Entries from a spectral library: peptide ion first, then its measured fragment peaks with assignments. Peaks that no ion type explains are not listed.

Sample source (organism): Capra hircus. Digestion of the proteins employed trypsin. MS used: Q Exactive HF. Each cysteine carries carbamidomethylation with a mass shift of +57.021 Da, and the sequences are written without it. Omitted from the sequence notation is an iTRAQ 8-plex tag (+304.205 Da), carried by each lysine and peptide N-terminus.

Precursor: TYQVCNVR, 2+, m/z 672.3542
101.071 28 immonium Q
112.087 13 immonium R-NH3
133.043 24 immonium C(cam)
136.076 28 immonium Y
158.093 16 y1-NH3
175.119 100 y1
257.161 16 y2-NH3
274.188 17 y2
371.205 19 y3-NH3
374.149 28 internal VCN
406.259 29 b1
531.236 24 y4-NH3
541.327 10 a2
548.263 34 y4
569.322 25 b2
630.305 11 y5-NH3
647.331 41 y5
663.350 13 precursor-H2O(2+)
679.365 9 b3-H2O
697.379 58 b3
758.361 23 y6-NH3
775.385 56 y6
796.459 18 b4
938.449 79 y7
1070.528 11 b6
Conf.: confident, 99%

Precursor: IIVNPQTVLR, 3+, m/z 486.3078
101.071 5 immonium Q
158.093 3 y1-NH3
175.120 26 y1
185.166 7 internal IV-CO
198.124 4 internal PQ-CO
201.123 6 internal TV
212.103 5 internal NP
213.161 4 internal IV
214.118 3 internal VN
226.118 10 internal PQ
230.113 3 internal QT
271.177 5 y2-NH3
288.204 4 y2
309.155 5 internal PQT-H2O
327.168 6 internal PQT
348.709 4 y6-NH3(2+)
357.219 6 y6(2+)
387.272 4 y3
390.298 11 a1
418.292 100 b1
488.320 23 y4
503.385 6 a2
531.375 37 b2
598.371 3 y5-H2O
599.351 6 y5-NH3
616.372 12 y5
630.443 5 b3
696.409 5 y6-NH3
713.430 34 y6
744.484 5 b4
827.475 7 y7
Conf.: confident, 99%

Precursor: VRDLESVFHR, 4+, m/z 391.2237
102.055 20 immonium E
110.071 34 immonium H
112.087 6 immonium R-NH3
156.593 10 y2(2+)
158.092 9 y1-NH3
175.119 57 y1
230.127 7 y3(2+)
257.141 6 internal FH-CO
280.695 5 b2(2+)
285.135 18 internal FH
294.167 5 y2-H2O
295.154 13 y2-NH3
312.178 37 y2
338.207 100 b3(2+)
394.749 23 b4(2+)
442.222 4 y3-NH3
493.780 15 b6-H2O(2+)
502.789 17 b6(2+)
543.357 3 b2-NH3
558.317 4 y4
645.348 5 y5
658.379 14 b3-NH3
675.403 4 b3
889.544 3 a5
917.540 4 b5
986.559 4 b6-H2O
Conf.: confident, 99%